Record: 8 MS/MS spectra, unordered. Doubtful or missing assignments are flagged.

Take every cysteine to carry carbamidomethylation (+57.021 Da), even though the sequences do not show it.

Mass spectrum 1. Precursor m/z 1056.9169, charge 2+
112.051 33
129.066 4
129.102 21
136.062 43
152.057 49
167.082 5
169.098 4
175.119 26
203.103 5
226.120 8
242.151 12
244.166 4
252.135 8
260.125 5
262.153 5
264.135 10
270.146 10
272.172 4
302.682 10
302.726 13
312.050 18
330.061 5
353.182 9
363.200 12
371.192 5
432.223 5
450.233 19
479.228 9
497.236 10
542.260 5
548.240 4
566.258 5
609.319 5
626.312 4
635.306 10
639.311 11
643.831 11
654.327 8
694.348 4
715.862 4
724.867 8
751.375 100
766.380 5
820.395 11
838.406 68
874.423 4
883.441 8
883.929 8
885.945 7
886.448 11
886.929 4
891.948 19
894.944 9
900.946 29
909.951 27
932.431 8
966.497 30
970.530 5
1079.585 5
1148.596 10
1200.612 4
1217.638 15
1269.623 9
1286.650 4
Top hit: SSLT[Phospho]S[Phospho]GSSS[Phospho]IKSPGFSTSR 20%; or SS[Phospho]LTS[Phospho]GSSS[Phospho]IKSPGFSTSR 15%; or S[Phospho]SLTS[Phospho]GSSS[Phospho]IKSPGFSTSR 15%; or S[Phospho]SLTSGSS[Phospho]S[Phospho]IKSPGFSTSR 15%
Peak annotations for the first candidate: y1 175.119, y2 262.153, b3-H2O 270.146, y3 363.200, b4-H3PO4 371.192, y4-H2O 432.223, y4 450.233, y6 654.327, y7 751.375, y8-H2O 820.395, y8 838.406, y9 966.497, y10 1079.585, y11-H3PO4 1148.596

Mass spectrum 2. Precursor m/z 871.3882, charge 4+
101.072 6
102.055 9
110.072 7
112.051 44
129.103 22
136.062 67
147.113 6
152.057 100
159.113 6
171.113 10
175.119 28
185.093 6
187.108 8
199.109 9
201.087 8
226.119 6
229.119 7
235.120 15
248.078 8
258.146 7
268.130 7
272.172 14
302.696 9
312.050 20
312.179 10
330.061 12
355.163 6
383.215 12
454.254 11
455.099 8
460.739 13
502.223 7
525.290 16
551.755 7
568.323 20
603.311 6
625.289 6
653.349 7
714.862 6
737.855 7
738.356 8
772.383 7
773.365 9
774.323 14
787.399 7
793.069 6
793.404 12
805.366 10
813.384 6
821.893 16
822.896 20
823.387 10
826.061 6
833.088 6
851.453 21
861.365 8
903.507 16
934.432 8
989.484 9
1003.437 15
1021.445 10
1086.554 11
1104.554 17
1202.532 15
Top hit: no reliable match

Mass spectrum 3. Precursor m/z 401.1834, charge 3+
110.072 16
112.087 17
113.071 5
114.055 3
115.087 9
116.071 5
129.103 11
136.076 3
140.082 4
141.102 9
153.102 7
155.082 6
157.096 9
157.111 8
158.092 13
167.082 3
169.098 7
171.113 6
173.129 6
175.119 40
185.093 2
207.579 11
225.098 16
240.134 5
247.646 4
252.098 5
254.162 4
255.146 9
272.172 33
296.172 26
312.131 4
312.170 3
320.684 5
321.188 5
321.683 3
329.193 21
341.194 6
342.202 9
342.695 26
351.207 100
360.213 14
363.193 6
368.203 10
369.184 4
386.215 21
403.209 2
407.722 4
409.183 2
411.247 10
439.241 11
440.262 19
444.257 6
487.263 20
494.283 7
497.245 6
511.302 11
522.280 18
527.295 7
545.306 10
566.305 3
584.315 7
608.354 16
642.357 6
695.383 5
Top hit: SPSHSPAVS[Phospho]PR 99%
Mods: phosphorylation on S9; Theoretical neutral mass: 1200.5289 Da; Explained intensity: 31%
Peak annotations: imm(H) 110.072, imm(R-NH3) 112.087, a2 157.096, y1-H2O 157.111, y1-NH3 158.092, b2-H2O 167.082, y1 175.119, b2 185.093, y2-H2O 254.162, y2-NH3 255.146, y2 272.172, int(SHS) 312.131, y3-H3PO4 341.194, b4 409.183, y4-H3PO4 440.262, y5-H3PO4 511.302, y6-H3PO4 608.354, y7-H3PO4 695.383

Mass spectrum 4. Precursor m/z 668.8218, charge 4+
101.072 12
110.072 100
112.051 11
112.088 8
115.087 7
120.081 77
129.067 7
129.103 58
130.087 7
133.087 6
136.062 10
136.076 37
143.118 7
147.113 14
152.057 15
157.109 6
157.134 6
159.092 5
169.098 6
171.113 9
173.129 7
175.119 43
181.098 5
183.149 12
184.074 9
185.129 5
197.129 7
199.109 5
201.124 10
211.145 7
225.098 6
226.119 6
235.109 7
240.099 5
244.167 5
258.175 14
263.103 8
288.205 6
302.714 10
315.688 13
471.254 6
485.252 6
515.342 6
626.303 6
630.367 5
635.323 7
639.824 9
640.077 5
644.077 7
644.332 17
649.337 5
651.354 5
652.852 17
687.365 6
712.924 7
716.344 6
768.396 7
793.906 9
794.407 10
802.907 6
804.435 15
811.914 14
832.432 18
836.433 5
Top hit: unassigned

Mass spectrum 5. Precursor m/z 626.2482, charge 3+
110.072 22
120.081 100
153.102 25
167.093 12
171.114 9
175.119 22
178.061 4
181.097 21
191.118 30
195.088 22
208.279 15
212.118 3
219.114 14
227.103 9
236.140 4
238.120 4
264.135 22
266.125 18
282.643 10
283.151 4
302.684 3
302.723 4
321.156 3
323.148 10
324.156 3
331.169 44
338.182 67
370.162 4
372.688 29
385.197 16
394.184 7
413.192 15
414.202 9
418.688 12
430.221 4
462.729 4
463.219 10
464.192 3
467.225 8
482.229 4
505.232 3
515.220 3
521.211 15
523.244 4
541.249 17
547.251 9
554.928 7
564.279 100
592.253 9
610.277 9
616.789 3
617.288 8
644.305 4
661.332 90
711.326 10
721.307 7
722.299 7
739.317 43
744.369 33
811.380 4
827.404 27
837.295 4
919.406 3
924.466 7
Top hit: FAGHQS[Phospho]EPTT[Phospho]PPEYR 98%
Mods: phosphorylation on S6 and phosphorylation on T10; Theoretical neutral mass: 1875.7230 Da; Explained intensity: 75%
Peak annotations: imm(H) 110.072, imm(F) 120.081, int(GH-CO) 167.093, y1 175.119, a2 191.118, int(GH) 195.088, b2 219.114, int(EP) 227.103, int(HQ) 266.125, y4++ 282.643, y2-NH3 321.156, int(GHQ) 323.148, int(PPE) 324.156, y5++ 331.169, y2 338.182, b7-H3PO4++ 370.162, y6-H3PO4++ 372.688, a4 385.197, int(AGHQ) 394.184, b4 413.192, b8-H3PO4++ 418.688, y3 467.225, b5-H2O 523.244, b5 541.249, y4-NH3 547.251, y4 564.279, b6-H3PO4 610.277, y5-NH3 644.305, y5 661.332, b7-H3PO4 739.317, y6-H3PO4 744.369, b7 837.295

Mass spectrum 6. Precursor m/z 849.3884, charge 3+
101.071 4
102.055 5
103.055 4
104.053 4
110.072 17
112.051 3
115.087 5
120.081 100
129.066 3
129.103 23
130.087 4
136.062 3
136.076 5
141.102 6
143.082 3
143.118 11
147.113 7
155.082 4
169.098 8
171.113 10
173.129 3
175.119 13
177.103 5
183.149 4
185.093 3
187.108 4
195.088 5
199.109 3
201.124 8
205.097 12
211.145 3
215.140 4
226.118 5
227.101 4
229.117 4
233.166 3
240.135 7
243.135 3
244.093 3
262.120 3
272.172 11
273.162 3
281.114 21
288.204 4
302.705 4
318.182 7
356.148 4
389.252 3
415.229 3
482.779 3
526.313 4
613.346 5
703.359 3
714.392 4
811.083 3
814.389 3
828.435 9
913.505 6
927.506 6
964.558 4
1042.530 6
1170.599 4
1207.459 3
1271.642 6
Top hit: FGLESSSLGMS[Phospho]VTQDVNTSHTLR 65%; or FGLES[Phospho]SSLGMSVTQDVNTSHTLR 10%; or FGLESSS[Phospho]LGMSVTQDVNTSHTLR 10%; or FGLESS[Phospho]SLGMSVTQDVNTSHTLR 10%
Peak annotations for the first candidate: imm(Q) 101.071, imm(E) 102.055, imm(M) 104.053, imm(H) 110.072, imm(F) 120.081, int(GL-CO) 143.118, int(GL) 171.113, int(SL-CO) 173.129, y1 175.119, a2 177.103, int(SL) 201.124, b2 205.097, int(TL) 215.140, int(LE) 243.135, int(QD) 244.093, y2 288.204, b3 318.182, y3 389.252, y4 526.313, y5 613.346, y6 714.392, y7 828.435, y8 927.506, y9 1042.530, y10 1170.599, y11 1271.642

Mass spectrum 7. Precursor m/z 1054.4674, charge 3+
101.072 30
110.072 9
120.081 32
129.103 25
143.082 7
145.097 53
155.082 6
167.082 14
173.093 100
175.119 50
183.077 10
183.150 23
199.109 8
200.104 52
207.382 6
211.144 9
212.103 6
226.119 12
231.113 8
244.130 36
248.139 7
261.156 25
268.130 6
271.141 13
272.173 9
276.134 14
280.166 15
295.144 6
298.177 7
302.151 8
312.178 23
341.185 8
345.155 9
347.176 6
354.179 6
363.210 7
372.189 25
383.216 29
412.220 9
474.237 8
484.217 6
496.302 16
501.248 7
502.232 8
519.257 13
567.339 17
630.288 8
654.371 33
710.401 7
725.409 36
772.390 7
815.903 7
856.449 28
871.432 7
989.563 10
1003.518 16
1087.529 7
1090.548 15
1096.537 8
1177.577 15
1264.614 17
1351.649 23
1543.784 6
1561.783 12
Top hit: unknown

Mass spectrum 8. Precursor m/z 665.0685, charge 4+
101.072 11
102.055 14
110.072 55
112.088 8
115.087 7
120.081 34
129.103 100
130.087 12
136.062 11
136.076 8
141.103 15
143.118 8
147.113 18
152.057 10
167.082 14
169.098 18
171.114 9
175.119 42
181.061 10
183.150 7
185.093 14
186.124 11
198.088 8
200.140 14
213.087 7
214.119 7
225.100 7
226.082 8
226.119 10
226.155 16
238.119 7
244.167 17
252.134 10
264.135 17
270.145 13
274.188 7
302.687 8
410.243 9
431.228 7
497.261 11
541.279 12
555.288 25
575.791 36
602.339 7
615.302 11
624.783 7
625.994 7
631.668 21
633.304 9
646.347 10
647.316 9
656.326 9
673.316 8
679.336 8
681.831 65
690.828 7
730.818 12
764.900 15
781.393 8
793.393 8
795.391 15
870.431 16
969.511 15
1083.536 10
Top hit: no reliable match

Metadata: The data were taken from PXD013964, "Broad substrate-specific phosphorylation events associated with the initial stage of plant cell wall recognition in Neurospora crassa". Sample species: Neurospora crassa. Instrument: Q Exactive.